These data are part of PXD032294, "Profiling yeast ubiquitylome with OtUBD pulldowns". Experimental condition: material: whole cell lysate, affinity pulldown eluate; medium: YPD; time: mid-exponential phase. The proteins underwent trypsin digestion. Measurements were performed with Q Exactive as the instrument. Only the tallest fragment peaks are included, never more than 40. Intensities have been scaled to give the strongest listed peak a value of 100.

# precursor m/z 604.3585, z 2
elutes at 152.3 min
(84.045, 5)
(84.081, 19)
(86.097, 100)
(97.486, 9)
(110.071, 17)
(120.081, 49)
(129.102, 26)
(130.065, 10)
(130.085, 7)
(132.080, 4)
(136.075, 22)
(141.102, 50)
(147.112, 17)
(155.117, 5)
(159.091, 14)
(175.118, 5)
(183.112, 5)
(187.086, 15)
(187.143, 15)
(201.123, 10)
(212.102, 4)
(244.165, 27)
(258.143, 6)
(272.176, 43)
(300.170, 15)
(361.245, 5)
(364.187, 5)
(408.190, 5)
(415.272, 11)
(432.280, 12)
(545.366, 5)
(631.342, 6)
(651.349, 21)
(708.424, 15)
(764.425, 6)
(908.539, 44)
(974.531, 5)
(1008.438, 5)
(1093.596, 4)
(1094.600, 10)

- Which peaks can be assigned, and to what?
  147.112: y1 +K | 361.245: y3 +TL | 432.280: y4 +A | 545.366: y5 +L | 708.424: y6 +Y | 908.539: y8 +SL | 300.170: b2 +LW | 129.102: y1-H2O | 130.085: y1-NH3 | 272.176: a2 | 183.112: internal-SL-H2O | 201.123: internal-SL | 364.187: internal-SLY | 84.081: imm K-NH3 | 86.097: imm L/I | 136.075: imm Y | 159.091: imm W

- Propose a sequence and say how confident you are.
  1. LWSLYLATLK [very strong]

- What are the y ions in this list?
  y1, y3, y4, y5, y6 and y8.